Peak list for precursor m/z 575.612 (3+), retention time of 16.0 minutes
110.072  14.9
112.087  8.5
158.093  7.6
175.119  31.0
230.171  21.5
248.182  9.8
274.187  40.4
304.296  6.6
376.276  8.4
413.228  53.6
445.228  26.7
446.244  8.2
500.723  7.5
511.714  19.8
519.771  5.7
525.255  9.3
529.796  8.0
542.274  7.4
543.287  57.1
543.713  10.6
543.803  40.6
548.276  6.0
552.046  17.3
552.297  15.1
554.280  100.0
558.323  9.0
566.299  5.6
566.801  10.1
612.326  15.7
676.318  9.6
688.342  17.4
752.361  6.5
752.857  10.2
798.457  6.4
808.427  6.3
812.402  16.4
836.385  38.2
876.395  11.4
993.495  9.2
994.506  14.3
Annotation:
  175.119 y1 +R
  676.318 y5
  445.228 y7²⁺ +GR
  446.244 b2 +(tmt)-TD
  836.385 b6
  525.255 b8²⁺ +GR
  158.093 y1-NH3
  612.326 y5-CH4SO
  413.228 y7-CH4SO²⁺
  554.280 parent-CH4SO³⁺
  112.087 Imm-R-NH3
  230.171 whole tag
Top candidate: (tmt)-TDSTSDGRPAWM(ox)R
P(correct): 90%
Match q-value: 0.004; From protein: Cytoplasmic dynein 1 heavy chain 1 (Dync1h1, M0R9X8); Protein's organism: Rattus norvegicus; Precursor neutral mass: 1723.814 Da; Residues whose order the peaks leave open: T1-D2, S3-D6, G7-R8, P9-M12

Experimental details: The sample was sourced from Rattus norvegicus. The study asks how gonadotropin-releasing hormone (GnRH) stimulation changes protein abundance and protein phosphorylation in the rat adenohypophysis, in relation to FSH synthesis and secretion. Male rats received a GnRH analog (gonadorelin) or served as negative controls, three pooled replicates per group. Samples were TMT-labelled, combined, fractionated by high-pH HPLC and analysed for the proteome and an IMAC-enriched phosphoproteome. Sample details: material: adenohypophysis; multiplexed conditions: negative control and GnRH (gonadorelin) treated. Cleavage enzyme: trypsin. Mass spectrometer: Q Exactive HF. Fragmentation method: HCD.